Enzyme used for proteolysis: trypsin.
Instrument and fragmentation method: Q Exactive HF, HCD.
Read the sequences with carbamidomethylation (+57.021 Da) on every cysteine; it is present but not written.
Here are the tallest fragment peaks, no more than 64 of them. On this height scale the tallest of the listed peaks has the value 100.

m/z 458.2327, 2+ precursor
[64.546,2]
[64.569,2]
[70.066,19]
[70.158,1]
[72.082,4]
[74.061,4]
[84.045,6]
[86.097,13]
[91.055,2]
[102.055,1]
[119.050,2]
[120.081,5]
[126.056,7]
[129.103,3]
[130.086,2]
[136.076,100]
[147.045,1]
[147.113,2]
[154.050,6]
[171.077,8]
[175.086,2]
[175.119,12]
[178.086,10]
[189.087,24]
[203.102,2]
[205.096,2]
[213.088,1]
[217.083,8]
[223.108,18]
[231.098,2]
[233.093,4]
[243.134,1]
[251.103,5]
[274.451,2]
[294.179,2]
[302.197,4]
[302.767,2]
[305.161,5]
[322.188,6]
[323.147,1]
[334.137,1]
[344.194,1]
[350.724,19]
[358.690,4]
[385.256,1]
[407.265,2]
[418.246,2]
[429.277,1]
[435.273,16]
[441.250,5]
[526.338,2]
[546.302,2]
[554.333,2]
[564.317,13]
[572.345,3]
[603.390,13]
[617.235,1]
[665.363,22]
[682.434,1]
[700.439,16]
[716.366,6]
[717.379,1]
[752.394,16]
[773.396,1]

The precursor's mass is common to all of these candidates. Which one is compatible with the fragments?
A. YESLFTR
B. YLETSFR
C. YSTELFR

C
Matches among the b and y ions: 2 for A, 3 for B and 7 for C.

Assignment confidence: 99%
Peak labels: 74.061 immonium T; 84.045 immonium E-H2O; 86.097 immonium L/I; 102.055 immonium E; 120.081 immonium F; 136.076 immonium Y; 171.077 int ST-H2O; 175.119 y1; 189.087 int ST; 203.102 int TE-CO; 213.088 int TE-H2O; 223.108 a2; 231.098 int TE; 233.093 b2-H2O; 243.134 int EL; 251.103 b2; 305.161 y2-NH3; 322.188 y2; 334.137 b3-H2O; 418.246 y3-NH3; 435.273 y3; 546.302 y4-H2O; 564.317 y4; 665.363 y5; 752.394 y6